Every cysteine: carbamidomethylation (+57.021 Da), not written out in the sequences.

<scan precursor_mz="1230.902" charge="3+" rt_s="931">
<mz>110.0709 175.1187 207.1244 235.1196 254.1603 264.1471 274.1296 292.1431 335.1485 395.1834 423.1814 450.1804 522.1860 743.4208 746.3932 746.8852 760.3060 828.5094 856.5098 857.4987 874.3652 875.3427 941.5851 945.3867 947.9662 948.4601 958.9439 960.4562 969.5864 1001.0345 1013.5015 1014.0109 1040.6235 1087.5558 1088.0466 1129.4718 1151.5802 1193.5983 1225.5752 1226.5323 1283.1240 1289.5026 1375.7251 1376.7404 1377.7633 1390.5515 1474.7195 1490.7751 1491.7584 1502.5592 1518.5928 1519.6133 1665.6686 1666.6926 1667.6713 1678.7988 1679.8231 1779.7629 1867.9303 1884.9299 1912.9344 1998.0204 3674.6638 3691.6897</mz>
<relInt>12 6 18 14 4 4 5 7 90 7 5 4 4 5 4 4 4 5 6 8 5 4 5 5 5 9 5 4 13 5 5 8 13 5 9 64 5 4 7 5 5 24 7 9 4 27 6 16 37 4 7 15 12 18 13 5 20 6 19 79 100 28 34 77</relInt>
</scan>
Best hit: RPYGVGLLIAGYDDMGPHIFQTCPSANYFDCR (confidence 0.99)
Mods: only the fixed ones; Molecular formula: C164H240N44O48S3; Matched intensity: 60%; Cleavages seen: 18 of 31; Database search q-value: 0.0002; Neutral mass: 3689.684 Da
Ions assigned: 175.1187 -> y1; 335.1485 -> y2; 450.1804 -> y3; 760.3060 -> y5; 945.3867 -> y7; 1129.4718 -> y9; 1289.5026 -> y10; 1390.5515 -> y11; 1518.5928 -> y12; 1665.6686 -> y13; 254.1603 -> b2; 743.4208 -> b7; 856.5098 -> b8; 969.5864 -> b9; 1040.6235 -> b10; 1375.7251 -> b13; 1490.7751 -> b14; 1912.9344 -> b18; 1013.5015 -> b19++; 947.9662 -> b18-H2O++; 948.4601 -> b18-NH3++; 828.5094 -> a8; 941.5851 -> a9; 1884.9299 -> a18; 207.1244 -> PH-CO internal; 235.1196 -> PH internal; 423.1814 -> MGPH internal; 110.0709 -> imm. H; 1014.0109 -> b19++ iso1; 1376.7404 -> b13 iso1

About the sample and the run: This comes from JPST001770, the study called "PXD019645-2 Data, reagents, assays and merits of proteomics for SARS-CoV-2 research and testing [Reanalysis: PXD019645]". Digest: trypsin. Instrument for these spectra: Orbitrap Fusion Lumos.